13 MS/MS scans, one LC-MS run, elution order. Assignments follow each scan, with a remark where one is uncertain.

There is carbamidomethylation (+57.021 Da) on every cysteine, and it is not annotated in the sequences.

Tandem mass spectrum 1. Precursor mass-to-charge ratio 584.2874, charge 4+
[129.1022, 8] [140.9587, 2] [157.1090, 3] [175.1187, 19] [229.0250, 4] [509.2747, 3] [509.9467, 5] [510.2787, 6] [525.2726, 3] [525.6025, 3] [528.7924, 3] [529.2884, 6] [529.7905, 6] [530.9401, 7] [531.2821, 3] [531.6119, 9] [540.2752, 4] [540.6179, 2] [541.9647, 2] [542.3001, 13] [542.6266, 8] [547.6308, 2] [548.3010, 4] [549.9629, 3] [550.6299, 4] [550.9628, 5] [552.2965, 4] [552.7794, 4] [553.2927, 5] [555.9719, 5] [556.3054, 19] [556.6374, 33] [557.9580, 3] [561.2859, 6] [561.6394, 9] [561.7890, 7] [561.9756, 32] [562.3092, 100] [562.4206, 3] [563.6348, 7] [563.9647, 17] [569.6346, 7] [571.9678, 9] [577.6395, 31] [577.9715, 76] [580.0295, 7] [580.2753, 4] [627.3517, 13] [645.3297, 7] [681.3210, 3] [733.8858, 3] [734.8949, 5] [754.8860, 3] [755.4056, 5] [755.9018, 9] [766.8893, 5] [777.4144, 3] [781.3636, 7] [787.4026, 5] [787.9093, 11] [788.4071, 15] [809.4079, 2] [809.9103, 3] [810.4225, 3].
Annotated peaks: y(4) = 531.2821, y(5) = 645.3297, b(11)++ = 681.3210, b(13)++ = 781.3636, y(6)-H2O = 755.4056, precursor-NH3++++ = 580.0295, precursor-NH3++++ iso1 = 580.2753
Suggested sequence: KDRSEEERTTEAEKNERVQ [60%]

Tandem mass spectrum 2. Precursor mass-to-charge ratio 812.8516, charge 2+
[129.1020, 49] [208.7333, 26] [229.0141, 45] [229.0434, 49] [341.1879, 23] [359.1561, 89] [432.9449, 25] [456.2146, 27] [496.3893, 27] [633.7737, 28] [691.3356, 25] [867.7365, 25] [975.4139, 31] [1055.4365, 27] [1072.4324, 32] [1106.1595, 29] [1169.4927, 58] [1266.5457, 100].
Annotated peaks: y(9) = 1072.4324, y(10) = 1169.4927, y(11) = 1266.5457, y(11)++ = 633.7737, b(3) = 359.1561, b(4) = 456.2146
Suggested sequence: KDDPPPPEDDENKE [60%]

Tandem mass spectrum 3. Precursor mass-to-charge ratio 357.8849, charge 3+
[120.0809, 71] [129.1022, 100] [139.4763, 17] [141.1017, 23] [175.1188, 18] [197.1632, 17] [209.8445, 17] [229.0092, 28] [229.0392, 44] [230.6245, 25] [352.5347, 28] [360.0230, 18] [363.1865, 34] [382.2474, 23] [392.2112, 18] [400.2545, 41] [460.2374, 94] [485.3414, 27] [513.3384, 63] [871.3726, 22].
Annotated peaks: y(3) = 363.1865, y(4) = 460.2374, y(4)++ = 230.6245, b(4) = 400.2545, b(5) = 513.3384, y(1)-H2O = 129.1022, b(4)-H2O = 382.2474, a(5) = 485.3414
Suggested sequence: KSAILVPSEK [90%]
Precursor error: -0.6 ppm; Protein match: Microtubule-associated protein 2 (MAP2, P11137)

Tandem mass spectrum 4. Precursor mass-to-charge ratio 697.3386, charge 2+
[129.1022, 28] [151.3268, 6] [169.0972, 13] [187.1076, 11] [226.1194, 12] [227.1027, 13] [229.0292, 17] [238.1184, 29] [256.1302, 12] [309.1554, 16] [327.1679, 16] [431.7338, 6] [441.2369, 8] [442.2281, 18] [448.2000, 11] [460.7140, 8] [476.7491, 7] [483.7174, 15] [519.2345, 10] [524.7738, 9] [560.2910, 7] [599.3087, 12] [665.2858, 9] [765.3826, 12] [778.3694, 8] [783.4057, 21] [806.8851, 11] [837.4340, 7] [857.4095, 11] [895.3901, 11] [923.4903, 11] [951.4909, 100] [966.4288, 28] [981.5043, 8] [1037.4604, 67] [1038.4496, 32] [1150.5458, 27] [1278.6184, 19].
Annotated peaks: b(11) = 895.3901, b(11)++ = 448.2000, b(12) = 966.4288, b(12)++ = 483.7174, b(13) = 1037.4604, b(13)++ = 519.2345, b(14) = 1150.5458, b(15) = 1278.6184, y(2)-H2O = 226.1194, y(2)-NH3 = 227.1027, b(2)-NH3 = 169.0972, b(3)-NH3 = 256.1302
Suggested sequence: KGSSGGYGSGGAALQP [90%]
Precursor error: -0.5 ppm; Protein match: WAS/WASL-interacting protein family member 2 (WIPF2, Q8TF74)

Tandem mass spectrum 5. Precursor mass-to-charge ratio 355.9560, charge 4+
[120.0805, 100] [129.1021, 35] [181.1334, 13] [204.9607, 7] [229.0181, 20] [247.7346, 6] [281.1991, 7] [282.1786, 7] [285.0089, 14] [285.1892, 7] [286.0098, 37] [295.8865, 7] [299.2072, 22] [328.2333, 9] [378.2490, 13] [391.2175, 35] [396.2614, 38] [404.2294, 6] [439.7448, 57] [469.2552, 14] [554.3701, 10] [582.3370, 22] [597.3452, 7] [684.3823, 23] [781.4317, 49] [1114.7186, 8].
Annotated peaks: y(5) = 597.3452, y(6) = 684.3823, y(7) = 781.4317, y(7)++ = 391.2175, y(8)++ = 439.7448, b(3) = 299.2072, b(4) = 396.2614, b(3)-H2O = 281.1991, b(3)-NH3 = 282.1786, b(4)-H2O = 378.2490, b(8)-NH3++ = 404.2294, Imm-F = 120.0805
Suggested sequence: KAVPFPPSHRLTA [99%]
Precursor error: -2.7 ppm; Protein match: Protein phosphatase 3 catalytic subunit alpha (PPP3CA, Q08209)

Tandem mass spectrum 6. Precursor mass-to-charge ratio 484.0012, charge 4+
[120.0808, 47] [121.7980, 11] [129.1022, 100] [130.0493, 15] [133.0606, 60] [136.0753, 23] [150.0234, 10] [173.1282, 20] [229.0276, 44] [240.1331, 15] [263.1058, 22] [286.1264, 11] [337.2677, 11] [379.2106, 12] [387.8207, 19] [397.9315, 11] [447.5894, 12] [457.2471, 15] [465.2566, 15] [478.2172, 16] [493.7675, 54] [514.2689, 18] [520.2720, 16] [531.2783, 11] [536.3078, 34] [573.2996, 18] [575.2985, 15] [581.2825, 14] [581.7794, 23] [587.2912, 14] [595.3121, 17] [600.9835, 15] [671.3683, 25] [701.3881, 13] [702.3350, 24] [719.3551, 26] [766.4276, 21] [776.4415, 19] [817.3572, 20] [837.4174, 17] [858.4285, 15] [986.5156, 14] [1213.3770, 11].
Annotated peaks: y(1) = 133.0606, y(4) = 531.2783, y(6) = 719.3551, b(6)++ = 379.2106, b(8)++ = 465.2566, b(9) = 986.5156, b(9)++ = 493.7675, b(14)+++ = 520.2720, b(16)+++ = 600.9835, y(4)-NH3 = 514.2689, y(6)-NH3 = 702.3350, y(7)-NH3 = 817.3572, b(2)-H2O = 240.1331
Suggested sequence: KEETRLATGLDGMRIEN [90%]
Precursor error: +1.1 ppm; Protein match: Opioid-binding protein/cell adhesion molecule (OPCML, Q14982)

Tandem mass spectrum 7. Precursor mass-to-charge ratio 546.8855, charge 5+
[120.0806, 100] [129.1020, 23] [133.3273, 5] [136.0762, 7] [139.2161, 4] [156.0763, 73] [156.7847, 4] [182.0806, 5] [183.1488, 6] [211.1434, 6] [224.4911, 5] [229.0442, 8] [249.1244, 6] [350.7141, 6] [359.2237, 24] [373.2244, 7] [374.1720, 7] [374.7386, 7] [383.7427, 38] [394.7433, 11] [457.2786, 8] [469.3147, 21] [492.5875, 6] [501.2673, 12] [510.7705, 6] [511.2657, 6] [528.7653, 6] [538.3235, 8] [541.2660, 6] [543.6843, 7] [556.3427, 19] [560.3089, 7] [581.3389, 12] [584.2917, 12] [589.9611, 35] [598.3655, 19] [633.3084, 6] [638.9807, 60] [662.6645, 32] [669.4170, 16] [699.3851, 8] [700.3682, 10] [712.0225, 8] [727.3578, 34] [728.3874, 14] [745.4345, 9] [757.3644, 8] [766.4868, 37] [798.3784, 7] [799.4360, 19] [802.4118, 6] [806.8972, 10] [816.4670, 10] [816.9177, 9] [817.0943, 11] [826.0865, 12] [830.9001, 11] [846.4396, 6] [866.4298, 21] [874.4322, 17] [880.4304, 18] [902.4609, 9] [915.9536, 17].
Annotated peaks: y(1) = 156.0763, y(9)++ = 510.7705, y(13)+++ = 492.5875, y(15)+++ = 589.9611, y(16)+++ = 638.9807, y(17)+++ = 662.6645, b(5) = 598.3655, b(6) = 745.4345, b(6)++ = 373.2244, b(7) = 816.4670, b(20)+++ = 802.4118, b(21)+++ = 826.0865, b(5)-NH3 = 581.3389, b(7)-NH3 = 799.4360, b(15)-NH3++ = 915.9536, Imm-F = 120.0806, Imm-Y = 136.0762
Suggested sequence: KRIAEFAFEYARNNHRSNVTAVH [90%]
Precursor error: +0.5 ppm; Protein match: Isocitrate dehydrogenase [NAD] subunit alpha, mitochondrial (IDH3A, P50213)

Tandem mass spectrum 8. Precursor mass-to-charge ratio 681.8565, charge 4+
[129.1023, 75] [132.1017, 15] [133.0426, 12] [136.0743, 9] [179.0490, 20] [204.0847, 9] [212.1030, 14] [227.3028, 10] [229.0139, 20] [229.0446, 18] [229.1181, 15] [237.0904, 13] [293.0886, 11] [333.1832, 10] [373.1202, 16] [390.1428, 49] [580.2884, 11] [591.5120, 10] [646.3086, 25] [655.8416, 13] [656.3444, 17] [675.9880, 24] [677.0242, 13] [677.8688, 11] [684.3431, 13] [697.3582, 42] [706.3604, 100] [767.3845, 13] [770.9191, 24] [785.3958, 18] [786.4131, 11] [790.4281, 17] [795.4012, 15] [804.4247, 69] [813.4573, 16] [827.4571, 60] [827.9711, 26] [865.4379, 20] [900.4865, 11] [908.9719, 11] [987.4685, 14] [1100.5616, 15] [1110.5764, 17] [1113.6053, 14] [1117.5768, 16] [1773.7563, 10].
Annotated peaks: y(1) = 132.1017, y(3) = 333.1832, y(10) = 1117.5768, b(6) = 646.3086, b(13)++ = 655.8416, b(14)++ = 706.3604, b(16)++ = 804.4247, y(2)-NH3 = 229.1181, y(10)-NH3 = 1100.5616, y(22)-NH3++ = 1110.5764, b(14)-H2O++ = 697.3582, b(13)++ iso1 = 656.3444
Suggested sequence: KETESAPGSPRAVTPVPTKTEEVSNL [60%]

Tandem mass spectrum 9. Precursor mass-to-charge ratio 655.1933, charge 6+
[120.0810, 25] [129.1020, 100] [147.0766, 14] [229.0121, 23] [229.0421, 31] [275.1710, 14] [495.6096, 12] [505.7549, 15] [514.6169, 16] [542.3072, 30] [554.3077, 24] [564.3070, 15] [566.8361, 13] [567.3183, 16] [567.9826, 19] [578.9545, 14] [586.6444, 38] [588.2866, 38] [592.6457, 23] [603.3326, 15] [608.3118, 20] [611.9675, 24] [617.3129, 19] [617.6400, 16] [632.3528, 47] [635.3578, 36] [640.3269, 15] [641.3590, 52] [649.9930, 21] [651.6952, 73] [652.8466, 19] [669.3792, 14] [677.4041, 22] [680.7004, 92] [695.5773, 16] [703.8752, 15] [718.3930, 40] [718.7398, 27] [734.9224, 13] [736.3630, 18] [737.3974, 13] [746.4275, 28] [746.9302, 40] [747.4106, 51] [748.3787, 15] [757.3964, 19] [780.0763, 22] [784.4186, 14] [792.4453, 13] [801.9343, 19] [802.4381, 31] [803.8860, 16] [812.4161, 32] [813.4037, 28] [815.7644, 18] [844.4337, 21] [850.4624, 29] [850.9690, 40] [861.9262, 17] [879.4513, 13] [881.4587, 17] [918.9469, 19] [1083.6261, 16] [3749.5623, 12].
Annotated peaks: y(1) = 147.0766, y(2) = 275.1710, y(14)++ = 703.8752, y(16)++ = 801.9343, y(17)++ = 850.4624, y(17)+++ = 567.3183, y(23)+++ = 780.0763, y(24)+++ = 812.4161, b(10) = 1083.6261, b(10)++ = 542.3072, b(12)++ = 641.3590, b(14)++ = 746.4275, b(12)-H2O++ = 632.3528, b(14)++ iso1 = 746.9302, y(16)++ iso1 = 802.4381, y(17)++ iso1 = 850.9690
Suggested sequence: KRLLEGSLGEPTPLPPPTSQQPPVGAPHRASGTSPLKQ [60%]

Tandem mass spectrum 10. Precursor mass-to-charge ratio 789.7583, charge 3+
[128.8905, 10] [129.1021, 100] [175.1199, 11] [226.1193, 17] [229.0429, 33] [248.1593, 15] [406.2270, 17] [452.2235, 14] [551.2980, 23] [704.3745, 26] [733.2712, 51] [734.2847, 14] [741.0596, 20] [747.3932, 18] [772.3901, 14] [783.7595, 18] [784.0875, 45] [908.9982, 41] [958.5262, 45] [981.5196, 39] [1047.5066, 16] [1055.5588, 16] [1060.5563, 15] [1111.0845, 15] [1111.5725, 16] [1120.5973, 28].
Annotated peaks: y(2) = 248.1593, y(4) = 406.2270, y(18)++ = 908.9982, y(19)++ = 958.5262, y(21)++ = 1055.5588, b(4) = 452.2235, b(5) = 551.2980, b(19)++ = 981.5196, b(21)++ = 1060.5563, b(22)++ = 1111.0845, y(1)-H2O = 129.1021, y(11)-NH3 = 1047.5066, y(22)-NH3++ = 1111.5725, b(7)-NH3 = 704.3745, precursor-H2O+++ = 783.7595, precursor-NH3+++ = 784.0875
Suggested sequence: KEGHVGLVQELLGRGSSVDSATK [90%]
Precursor error: -1.0 ppm; Protein match: Ankyrin-2 (ANK2, Q01484)

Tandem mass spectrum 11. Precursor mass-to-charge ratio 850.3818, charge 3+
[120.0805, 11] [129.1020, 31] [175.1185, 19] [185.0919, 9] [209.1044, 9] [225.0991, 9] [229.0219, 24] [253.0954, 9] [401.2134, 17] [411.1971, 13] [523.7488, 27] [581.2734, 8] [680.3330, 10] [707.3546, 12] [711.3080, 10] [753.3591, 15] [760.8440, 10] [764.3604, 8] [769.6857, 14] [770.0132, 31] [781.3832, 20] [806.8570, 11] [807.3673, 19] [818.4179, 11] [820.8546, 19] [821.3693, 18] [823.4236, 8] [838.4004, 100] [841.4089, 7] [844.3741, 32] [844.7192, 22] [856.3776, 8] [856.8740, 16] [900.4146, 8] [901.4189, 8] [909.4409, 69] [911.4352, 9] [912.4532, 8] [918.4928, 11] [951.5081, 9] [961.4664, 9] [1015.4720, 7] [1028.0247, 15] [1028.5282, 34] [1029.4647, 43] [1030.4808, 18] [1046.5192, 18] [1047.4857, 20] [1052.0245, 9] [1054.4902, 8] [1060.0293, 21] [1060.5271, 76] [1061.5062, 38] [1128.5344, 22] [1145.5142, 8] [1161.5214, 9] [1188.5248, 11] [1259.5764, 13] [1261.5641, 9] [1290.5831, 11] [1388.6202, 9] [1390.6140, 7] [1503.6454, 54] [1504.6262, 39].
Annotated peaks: y(1) = 175.1185, y(6) = 680.3330, y(7) = 781.3832, y(8) = 838.4004, y(9) = 909.4409, y(10) = 1046.5192, y(10)++ = 523.7488, y(11) = 1161.5214, y(11)++ = 581.2734, y(12) = 1290.5831, y(13)++ = 711.3080, y(14)++ = 760.8440, y(20)+++ = 769.6857, b(6) = 753.3591, b(7) = 900.4146, b(8) = 1029.4647, b(9) = 1128.5344, b(10) = 1259.5764, b(11) = 1388.6202, b(12) = 1503.6454, b(13)++ = 820.8546, b(14)++ = 856.3776, y(7)-NH3 = 764.3604, y(8)-NH3 = 821.3693, y(8)-NH3++ = 411.1971, y(20)-NH3++ = 1145.5142, precursor-H2O+++ = 844.3741, precursor-NH3+++ = 844.7192, internal HA = 209.1044, internal DH-CO = 225.0991, internal DH = 253.0954, Imm-F = 120.0805, y(20)+++ iso1 = 770.0132, b(7) iso1 = 901.4189
Suggested sequence: (+42.01)-AEPRQEFEVMEDHAGTYGLGDR [99%]
Precursor error: -2.1 ppm; Protein match: Microtubule-associated protein tau (MAPT, P10636)

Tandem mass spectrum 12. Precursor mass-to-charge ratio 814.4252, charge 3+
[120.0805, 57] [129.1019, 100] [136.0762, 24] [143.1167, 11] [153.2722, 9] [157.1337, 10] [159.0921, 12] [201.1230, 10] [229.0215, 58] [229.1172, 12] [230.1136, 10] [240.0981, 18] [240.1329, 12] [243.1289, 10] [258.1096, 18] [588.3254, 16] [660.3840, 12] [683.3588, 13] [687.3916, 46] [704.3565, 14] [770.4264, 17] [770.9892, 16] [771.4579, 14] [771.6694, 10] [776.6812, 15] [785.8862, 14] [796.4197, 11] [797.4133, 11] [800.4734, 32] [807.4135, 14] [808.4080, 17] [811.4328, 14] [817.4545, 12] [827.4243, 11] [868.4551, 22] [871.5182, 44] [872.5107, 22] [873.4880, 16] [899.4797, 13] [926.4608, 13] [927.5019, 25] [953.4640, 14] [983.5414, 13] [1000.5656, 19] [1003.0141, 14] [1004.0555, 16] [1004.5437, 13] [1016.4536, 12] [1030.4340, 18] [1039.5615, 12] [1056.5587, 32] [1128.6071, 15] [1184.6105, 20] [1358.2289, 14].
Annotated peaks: y(4) = 588.3254, y(5) = 687.3916, y(6) = 800.4734, y(7) = 871.5182, y(8) = 1000.5656, y(9) = 1128.6071, b(8) = 927.5019, b(9) = 1056.5587, b(10) = 1184.6105, b(13)++ = 785.8862, y(8)-NH3 = 983.5414, b(7)-H2O = 796.4197, b(7)-NH3 = 797.4133, precursor-H2O+++ = 808.4080, Imm-W = 159.0921
Suggested sequence: KIDLENTLEQEQEALVNRLW [90%]
Precursor error: -2.5 ppm; Protein match: Coiled-coil domain-containing protein 6 (CCDC6, Q16204)

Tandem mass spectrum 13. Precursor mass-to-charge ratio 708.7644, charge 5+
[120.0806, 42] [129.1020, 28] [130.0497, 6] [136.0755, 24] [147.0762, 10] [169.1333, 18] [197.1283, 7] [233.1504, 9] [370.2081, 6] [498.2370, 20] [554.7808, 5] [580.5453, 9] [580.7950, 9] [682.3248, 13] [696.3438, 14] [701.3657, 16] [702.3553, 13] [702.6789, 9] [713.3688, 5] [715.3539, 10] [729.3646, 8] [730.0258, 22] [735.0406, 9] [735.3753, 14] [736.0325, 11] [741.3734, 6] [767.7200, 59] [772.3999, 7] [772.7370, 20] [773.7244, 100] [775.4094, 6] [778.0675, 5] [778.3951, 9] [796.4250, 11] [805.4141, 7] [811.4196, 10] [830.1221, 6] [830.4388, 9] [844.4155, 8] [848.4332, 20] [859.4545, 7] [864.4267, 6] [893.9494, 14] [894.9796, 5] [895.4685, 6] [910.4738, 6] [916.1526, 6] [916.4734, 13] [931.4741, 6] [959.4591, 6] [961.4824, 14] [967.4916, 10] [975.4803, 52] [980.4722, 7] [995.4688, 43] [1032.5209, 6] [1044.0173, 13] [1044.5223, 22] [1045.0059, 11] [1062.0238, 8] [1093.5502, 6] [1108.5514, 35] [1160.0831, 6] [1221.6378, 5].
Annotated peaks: y(2) = 233.1504, y(3) = 370.2081, y(19)++ = 1062.0238, y(20)+++ = 741.3734, y(21)++ = 1160.0831, y(21)+++ = 773.7244, y(22)+++ = 811.4196, b(6) = 701.3657, b(7) = 848.4332, b(8) = 995.4688, b(8)++ = 498.2370, b(9) = 1108.5514, b(9)++ = 554.7808, b(10) = 1221.6378, y(13)-H2O++ = 729.3646, b(8)-CH4SO = 931.4741, Imm-F = 120.0806, Imm-Y = 136.0755
Suggested sequence: KLAMQEFM(+15.99)ILPVGAESFRDAMRLGAEVYHTL [85%]
Precursor error: +2.3 ppm; Protein match: Gamma-enolase (ENO2, P09104)

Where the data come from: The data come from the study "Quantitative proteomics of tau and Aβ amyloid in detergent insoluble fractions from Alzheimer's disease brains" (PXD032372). The sample under study is from Homo sapiens. 1% sarkosyl extraction of frontal cortex, 100,000g pellet, trypsin or Lys-N digestion, stable isotope labelled standards, label-free LC-MS/MS on Orbitrap. Sample conditions: material: frontal cortex; clinical group: Alzheimer's disease. Proteins were proteolysed with Lys-N. These are HCD spectra acquired on Orbitrap Eclipse.